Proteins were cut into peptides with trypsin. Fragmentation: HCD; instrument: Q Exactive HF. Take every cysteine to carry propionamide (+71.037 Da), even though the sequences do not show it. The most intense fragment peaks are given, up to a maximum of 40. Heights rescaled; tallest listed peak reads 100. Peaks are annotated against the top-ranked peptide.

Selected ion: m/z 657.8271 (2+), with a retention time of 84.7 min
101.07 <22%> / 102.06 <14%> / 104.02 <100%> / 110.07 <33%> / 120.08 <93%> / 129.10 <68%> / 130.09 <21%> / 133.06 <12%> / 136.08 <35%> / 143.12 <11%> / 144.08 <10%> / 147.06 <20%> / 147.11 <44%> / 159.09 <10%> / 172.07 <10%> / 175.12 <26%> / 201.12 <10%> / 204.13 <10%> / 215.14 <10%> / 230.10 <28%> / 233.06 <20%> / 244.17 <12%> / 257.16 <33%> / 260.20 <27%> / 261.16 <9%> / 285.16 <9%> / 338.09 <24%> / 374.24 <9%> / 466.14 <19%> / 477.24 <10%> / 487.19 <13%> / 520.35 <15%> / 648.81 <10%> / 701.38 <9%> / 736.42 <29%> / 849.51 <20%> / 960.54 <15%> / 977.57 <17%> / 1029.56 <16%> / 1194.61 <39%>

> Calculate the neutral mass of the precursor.
Computed: 1313.640 Da. Method: (m/z − 1.00728) × 2.

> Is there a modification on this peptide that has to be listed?
Yes; dioxidation on M2.

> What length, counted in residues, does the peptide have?
10 amino acid residues.

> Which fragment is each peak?
- y1 +K, 147.11
- y2 +L, 260.20
- y4 +FI, 520.35
- y6 +TD, 736.42
- y7 +L, 849.51
- y8 +Q, 977.57
- b2 +CM(diox), 338.09
- b3 +Q, 466.14
- y1-H2O, 129.10
- y1-NH3, 130.09
- y8-NH3, 960.54
- a1, 147.06
- int(FIL), 374.24
- int(LTDF), 477.24
- imm Q, 101.07
- imm F, 120.08

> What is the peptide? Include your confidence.
1. CM(diox)QLTDFILK - 90%

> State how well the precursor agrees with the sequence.
Calculated m/z 657.8252 implies an error of +2.8 ppm.

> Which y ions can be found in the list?
y1, y2, y4, y6, y7 and y8.

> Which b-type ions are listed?
b2 and b3.